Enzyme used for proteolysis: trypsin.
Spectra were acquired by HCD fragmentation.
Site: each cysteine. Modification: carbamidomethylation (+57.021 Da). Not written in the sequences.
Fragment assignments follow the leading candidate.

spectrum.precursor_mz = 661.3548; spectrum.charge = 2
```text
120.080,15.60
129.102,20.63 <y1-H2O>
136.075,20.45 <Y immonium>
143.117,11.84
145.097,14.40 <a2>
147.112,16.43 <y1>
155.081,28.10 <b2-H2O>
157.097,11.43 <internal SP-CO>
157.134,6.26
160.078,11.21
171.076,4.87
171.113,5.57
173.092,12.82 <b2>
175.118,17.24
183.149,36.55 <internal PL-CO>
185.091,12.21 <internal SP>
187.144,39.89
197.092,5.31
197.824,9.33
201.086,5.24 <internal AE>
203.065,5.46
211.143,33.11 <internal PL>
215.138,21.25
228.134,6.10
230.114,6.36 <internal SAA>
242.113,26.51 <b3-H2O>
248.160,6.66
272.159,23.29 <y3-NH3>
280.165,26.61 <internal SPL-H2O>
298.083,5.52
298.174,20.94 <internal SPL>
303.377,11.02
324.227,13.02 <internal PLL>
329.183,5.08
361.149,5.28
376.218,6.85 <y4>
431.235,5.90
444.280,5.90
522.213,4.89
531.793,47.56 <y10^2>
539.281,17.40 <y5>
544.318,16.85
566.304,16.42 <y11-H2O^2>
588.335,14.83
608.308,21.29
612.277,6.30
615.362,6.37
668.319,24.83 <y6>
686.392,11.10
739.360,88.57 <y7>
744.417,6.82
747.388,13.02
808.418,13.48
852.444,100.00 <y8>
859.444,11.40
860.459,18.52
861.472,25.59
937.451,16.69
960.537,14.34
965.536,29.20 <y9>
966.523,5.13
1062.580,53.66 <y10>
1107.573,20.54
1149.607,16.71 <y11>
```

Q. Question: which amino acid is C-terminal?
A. It is lysine (K).

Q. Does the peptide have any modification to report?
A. None.

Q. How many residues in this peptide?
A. Residues: 13.

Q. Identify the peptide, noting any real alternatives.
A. {"ATSPLLAEYSAAK": 0.99}

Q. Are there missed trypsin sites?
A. No missed sites.